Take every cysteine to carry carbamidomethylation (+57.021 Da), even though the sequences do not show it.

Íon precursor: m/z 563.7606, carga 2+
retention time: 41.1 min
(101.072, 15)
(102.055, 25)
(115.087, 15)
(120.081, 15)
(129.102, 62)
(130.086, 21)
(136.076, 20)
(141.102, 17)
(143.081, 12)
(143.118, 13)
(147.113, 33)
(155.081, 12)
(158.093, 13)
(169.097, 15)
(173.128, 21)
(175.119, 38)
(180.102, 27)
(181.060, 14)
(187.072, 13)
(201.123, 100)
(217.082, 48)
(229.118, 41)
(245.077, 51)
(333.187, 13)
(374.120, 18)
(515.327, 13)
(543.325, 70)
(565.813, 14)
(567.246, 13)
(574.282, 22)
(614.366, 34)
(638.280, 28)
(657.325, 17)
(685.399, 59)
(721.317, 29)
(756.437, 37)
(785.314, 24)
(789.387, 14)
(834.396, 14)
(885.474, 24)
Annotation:
| m/z | ion |
|---|---|
| 147.113 | y1 +K |
| 567.246 | y5 |
| 638.280 | y6 +A |
| 785.314 | y7 +M[Oxidation] |
| 229.118 | b2 +DI |
| 129.102 | y1-H2O |
| 130.086 | y1-NH3 |
| 574.282 | y6-CH4SO |
| 721.317 | y7-CH4SO |
| 834.396 | y8-CH4SO |
| 201.123 | a2 |
Candidate sequences:
1) DIIM[Oxidation]ASDM[Oxidation]AK	firm, 99%
Modifications: oxidation on M4 and oxidation on M8
Elemental formula: C45H79N11O18S2
Explained intensity: 36%
Bonds covered: 5 of 9
Species: Chlorella vulgaris
Precursor neutral mass: 1125.507 Da
Order taken from the database: D1-I2, S6-A9

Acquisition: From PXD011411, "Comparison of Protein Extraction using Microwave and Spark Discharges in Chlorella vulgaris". Organism(s): Chlorella vulgaris. Conditions of this sample: material: whole cells; treatment: spark discharge; extract: pellet; time: directly processed. Proteolysis was carried out with trypsin. Fragmentation was carried out by HCD, with Q Exactive as the instrument.